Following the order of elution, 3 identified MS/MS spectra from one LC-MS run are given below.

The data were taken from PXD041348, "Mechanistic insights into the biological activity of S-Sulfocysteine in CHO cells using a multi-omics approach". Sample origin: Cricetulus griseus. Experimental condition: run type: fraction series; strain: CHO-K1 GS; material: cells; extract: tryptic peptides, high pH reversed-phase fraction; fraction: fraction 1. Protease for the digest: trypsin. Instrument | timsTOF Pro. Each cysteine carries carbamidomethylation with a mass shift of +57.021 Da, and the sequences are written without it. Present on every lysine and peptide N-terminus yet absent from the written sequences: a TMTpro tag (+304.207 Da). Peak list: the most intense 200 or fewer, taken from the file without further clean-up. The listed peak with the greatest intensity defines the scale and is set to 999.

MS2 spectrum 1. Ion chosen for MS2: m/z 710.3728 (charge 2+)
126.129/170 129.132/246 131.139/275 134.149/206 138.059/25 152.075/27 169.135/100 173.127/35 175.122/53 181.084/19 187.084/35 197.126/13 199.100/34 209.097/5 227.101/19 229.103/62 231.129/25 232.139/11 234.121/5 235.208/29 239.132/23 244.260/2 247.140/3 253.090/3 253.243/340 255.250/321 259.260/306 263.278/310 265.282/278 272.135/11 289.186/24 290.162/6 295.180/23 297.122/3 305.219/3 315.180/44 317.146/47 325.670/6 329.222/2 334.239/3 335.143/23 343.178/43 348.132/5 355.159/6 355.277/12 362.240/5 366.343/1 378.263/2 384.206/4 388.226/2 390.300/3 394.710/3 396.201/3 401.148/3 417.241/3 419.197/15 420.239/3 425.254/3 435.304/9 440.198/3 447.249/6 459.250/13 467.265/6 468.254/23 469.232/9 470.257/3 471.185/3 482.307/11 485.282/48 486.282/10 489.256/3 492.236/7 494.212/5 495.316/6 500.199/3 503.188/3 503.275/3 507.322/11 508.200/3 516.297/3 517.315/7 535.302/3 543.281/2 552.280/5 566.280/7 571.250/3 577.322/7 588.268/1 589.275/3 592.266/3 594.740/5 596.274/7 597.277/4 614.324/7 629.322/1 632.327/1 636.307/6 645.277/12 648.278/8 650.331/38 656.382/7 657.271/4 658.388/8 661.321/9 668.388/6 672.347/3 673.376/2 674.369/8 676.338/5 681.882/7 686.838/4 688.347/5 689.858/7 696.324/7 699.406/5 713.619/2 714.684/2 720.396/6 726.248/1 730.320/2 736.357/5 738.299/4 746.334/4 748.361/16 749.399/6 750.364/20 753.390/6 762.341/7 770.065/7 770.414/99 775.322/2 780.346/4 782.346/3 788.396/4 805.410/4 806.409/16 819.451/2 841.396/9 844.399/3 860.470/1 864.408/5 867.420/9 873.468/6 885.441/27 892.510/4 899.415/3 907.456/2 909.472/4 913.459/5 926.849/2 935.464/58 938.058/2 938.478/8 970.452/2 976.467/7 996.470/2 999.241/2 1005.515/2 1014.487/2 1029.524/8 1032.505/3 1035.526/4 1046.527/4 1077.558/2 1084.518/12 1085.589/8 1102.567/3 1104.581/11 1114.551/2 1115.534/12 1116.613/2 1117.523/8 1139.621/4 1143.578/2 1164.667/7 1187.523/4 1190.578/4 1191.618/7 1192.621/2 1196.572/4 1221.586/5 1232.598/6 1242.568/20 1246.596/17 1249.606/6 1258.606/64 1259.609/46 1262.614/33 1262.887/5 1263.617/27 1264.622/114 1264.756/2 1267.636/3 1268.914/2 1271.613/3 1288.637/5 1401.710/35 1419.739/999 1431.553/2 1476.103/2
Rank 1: TEDVGEPVGGR 90%
Molecular formula: C53[13C]7H99N15[15N]2O22
Peak labels:
p	1419.739
reporter ion	131.139
reporter ion	129.132
reporter ion	134.149
reporter ion	126.129
y8	770.414
b6	935.464
y5	485.282
b3	650.331
y9	885.441
y5-NH3	468.254
y2	232.139
y3-NH3	272.135
y5 M+1	486.282
y6	614.324
y8-NH3	753.390
b4	749.399
b2	535.302
a1	378.263
y10-H2O	996.470
y10	1014.487
y4	388.226

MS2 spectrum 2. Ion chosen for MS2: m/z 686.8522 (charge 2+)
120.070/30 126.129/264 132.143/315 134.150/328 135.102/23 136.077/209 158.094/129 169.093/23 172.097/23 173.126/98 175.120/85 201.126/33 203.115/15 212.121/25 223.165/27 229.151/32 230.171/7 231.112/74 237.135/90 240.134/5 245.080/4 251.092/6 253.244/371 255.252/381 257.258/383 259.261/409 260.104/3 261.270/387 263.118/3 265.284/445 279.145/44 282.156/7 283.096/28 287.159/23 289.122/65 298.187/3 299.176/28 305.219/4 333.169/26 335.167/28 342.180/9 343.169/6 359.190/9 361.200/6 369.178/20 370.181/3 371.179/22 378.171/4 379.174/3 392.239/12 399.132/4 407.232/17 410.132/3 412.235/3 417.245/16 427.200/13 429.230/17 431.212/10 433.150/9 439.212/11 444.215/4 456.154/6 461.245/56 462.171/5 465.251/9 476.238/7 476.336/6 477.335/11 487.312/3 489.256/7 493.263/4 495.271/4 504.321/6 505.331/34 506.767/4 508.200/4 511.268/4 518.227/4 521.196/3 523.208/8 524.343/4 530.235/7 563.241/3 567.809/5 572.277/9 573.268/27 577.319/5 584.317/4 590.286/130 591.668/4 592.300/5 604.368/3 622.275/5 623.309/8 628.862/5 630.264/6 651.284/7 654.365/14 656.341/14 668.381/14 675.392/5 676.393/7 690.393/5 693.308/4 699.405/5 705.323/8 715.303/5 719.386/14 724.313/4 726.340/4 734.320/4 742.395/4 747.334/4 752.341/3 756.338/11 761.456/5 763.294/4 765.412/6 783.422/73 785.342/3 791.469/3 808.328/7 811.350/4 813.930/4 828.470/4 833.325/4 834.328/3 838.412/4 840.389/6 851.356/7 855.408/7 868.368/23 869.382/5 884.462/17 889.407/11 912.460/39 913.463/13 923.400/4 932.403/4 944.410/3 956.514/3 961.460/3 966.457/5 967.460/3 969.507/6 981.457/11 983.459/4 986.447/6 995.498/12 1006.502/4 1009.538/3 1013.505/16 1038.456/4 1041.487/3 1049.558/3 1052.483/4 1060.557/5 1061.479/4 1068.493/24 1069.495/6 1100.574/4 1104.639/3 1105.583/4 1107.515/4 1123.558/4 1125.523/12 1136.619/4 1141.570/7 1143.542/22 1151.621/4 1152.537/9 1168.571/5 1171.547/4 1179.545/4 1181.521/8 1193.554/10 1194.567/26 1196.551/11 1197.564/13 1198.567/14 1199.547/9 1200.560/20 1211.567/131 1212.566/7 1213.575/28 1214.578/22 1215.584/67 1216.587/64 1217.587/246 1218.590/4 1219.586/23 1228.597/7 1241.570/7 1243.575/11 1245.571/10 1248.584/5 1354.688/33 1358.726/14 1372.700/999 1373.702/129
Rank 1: SIYDETQGR 90%
Molecular formula: C52[13C]7H94N14[15N]2O21
Peak labels:
p	1372.700
reporter ion	134.150
reporter ion	132.143
reporter ion	126.129
Imm-Y	136.077
y5	590.286
p M+1	1373.702
y1-NH3	158.094
y1	175.120
b4	783.422
y4	461.245
b5	912.460
b2	505.331
y5-NH3	573.268
y7	868.368
a5	884.462
b6	1013.505
b8	1198.567
b3	668.381
b5 M+1	913.463
b6-H2O	995.498
b1	392.239
y8	981.457
a2	477.335
y5-H2O	572.277
y6	705.323
b7	1141.570
y7-NH3	851.356
b4-H2O	765.412
y3-NH3	343.169
b7-H2O	1123.558
y4-NH3	444.215
b2-H2O	487.312

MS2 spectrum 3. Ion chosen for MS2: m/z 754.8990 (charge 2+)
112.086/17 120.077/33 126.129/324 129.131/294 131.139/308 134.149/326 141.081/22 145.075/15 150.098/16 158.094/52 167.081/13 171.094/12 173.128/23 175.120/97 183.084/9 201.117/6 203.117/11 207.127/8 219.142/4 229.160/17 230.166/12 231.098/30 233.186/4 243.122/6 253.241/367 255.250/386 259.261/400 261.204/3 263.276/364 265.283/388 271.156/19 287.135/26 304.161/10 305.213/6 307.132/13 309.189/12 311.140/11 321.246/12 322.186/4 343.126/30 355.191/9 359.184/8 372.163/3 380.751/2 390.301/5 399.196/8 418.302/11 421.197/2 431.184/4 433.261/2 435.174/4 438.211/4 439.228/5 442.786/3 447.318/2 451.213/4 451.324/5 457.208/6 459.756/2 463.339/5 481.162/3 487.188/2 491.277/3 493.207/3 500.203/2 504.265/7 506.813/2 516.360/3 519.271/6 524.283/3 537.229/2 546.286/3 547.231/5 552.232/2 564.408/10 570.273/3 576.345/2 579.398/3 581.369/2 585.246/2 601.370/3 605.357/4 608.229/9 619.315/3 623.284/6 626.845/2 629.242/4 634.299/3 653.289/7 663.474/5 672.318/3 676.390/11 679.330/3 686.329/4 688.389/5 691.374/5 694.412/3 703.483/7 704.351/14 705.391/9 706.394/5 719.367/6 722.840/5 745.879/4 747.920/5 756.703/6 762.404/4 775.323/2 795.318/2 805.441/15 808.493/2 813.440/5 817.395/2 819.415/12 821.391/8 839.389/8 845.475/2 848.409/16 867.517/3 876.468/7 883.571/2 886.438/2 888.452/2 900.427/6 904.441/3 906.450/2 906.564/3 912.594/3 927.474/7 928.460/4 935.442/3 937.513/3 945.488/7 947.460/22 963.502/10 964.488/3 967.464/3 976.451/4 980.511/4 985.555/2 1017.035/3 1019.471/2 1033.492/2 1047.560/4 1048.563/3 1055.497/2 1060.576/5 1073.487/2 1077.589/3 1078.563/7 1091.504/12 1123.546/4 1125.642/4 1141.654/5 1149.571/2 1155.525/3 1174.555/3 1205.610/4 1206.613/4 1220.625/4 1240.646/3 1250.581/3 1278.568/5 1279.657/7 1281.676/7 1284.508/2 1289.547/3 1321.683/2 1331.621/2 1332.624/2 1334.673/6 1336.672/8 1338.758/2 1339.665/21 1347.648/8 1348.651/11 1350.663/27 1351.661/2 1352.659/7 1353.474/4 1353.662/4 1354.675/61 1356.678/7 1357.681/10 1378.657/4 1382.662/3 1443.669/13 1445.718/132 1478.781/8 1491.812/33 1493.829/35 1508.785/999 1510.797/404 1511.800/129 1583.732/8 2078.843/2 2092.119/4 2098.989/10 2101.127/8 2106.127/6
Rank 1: LGSNEASIEER 90%
Molecular formula: C56[13C]7H106N16[15N]2O24
Peak labels:
p	1508.785
reporter ion	134.149
reporter ion	126.129
reporter ion	131.139
reporter ion	129.131
y1	175.120
y1-NH3	158.094
y2-NH3	287.135
y8	947.460
Imm-R-NH3	112.086
b5	805.441
y6	704.351
y10	1091.504
b1	418.302
b4	676.390
b7	963.502
y2	304.161
b7-H2O	945.488
b6	876.468
b10	1334.673
intact tag	305.213
a1	390.301
y4	546.286
y10-H2O	1073.487